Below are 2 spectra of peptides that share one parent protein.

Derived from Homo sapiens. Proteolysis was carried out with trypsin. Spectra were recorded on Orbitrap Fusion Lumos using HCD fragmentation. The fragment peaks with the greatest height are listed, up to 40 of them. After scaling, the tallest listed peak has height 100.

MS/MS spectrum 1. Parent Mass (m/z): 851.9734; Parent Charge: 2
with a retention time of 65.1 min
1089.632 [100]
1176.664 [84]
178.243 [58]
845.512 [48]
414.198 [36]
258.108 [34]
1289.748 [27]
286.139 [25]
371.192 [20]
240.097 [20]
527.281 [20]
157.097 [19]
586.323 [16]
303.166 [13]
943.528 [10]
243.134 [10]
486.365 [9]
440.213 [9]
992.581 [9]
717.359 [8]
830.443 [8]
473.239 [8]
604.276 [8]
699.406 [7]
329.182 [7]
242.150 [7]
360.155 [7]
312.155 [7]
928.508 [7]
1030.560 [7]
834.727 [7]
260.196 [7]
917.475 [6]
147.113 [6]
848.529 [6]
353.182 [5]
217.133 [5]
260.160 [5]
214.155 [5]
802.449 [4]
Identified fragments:
- y1 +K, 147.113
- y2 +L, 260.196
- y4 +LL, 486.365
- y7 +PFD, 845.512
- y8 +F, 992.581
- y9 +P, 1089.632
- y10 +S, 1176.664
- y11 +L, 1289.748
- b1 +(+43.01)-I, 157.097
- b2 +E, 286.139
- b3 +Q, 414.198
- b4 +L, 527.281
- internal-QL-CO, 214.155
- internal-EQ-H2O, 240.097
- internal-QL, 242.150
- internal-EQ, 258.108
- internal-QLS, 329.182
- internal-EQL-H2O, 353.182
- internal-PFD, 360.155
- internal-EQL, 371.192
- internal-PFDL, 473.239
- internal-PFDLL, 586.323
- internal-PFPFD, 604.276
- internal-PFDLLL, 699.406
- internal-PFPFDL, 717.359
Call: (+43.01)-IEQLSPFPFDLLLK
Estimated probability: 90%

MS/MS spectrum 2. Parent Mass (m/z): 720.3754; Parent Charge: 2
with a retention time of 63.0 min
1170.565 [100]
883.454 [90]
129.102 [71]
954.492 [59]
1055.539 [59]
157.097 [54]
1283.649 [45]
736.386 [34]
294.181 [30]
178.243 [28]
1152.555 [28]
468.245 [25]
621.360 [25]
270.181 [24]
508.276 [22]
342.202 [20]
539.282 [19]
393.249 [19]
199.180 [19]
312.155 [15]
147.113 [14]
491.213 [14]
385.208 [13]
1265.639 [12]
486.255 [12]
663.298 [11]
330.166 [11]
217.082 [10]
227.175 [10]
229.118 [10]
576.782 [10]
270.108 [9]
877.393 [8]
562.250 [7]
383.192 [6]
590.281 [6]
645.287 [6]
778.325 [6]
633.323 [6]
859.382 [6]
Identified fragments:
- y1 +K, 147.113
- y2 +F, 294.181
- y3 +V, 393.249
- y4 +D, 508.276
- y5 +L, 621.360
- y6 +D, 736.386
- y7 +F, 883.454
- y8 +A, 954.492
- y9 +T, 1055.539
- y10 +D, 1170.565
- y11 +L, 1283.649
- b1 +(+43.01)-L, 157.097
- b2 +L, 270.181
- b3 +D, 385.208
- b4 +T, 486.255
- y10-H2O, 1152.555
- y10-H2O++, 576.782
- y11-H2O, 1265.639
- y11-H2O++, 633.323
- b4-H2O, 468.245
- b5-H2O, 539.282
- a1, 129.102
- internal-DT, 217.082
- internal-LD, 229.118
- internal-LDT-H2O, 312.155
- internal-LDT, 330.166
- internal-FDLD, 491.213
Call: (+43.01)-LLDTAFDLDVFK
Estimated probability: 85%

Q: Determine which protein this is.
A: 2-oxoglutarate dehydrogenase complex component E1 (OGDH, Q02218).

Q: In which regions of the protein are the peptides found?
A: IEQLSPFPFDLLLK (930-943), LLDTAFDLDVFK (1009-1020).

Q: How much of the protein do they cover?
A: 26 of 1023 residues (3%).